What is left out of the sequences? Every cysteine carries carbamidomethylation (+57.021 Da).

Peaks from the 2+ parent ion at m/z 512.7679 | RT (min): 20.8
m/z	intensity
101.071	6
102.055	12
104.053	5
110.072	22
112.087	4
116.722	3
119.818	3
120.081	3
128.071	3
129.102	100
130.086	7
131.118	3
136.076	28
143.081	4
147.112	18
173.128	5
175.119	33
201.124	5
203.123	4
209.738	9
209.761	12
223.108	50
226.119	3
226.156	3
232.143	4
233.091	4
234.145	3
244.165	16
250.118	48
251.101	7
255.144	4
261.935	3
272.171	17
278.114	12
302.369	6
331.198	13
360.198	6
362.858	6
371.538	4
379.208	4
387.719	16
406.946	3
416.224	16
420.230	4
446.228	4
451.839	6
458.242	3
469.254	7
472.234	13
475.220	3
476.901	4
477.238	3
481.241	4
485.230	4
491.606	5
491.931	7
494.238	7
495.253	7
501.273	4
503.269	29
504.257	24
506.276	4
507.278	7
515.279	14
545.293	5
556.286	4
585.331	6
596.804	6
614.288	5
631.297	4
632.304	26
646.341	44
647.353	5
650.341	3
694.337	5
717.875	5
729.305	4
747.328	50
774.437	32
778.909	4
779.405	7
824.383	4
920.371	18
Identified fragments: y1-H2O 129.102, y1-NH3 130.086, immonium Y 136.076, y1 147.112, a2 223.108, y2-H2O 226.156, b2-H2O 233.091, y2 244.165, b2 251.101, y3 331.198, y7-NH3^2 379.208, y7^2 387.719, y4 446.228, y8^2 469.254, parent-NH3^2 504.257, y5 545.293, y6 646.341, b6 694.337, y7 774.437
Peptide: SYKTVDSPK (very strong)
Modifications: none
Theoretical neutral mass: 1023.5237 Da
Explained intensity: 41%
Backbone bonds with an ion: 8 of 8
Species: Homo sapiens

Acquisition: The origin of the sample is Homo sapiens. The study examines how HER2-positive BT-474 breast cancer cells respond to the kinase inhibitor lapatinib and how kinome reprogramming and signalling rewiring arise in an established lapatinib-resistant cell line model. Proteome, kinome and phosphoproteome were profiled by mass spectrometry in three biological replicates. Sample details: material: cultured breast cancer cells. Digestion protease: trypsin. Fragmentation type: HCD.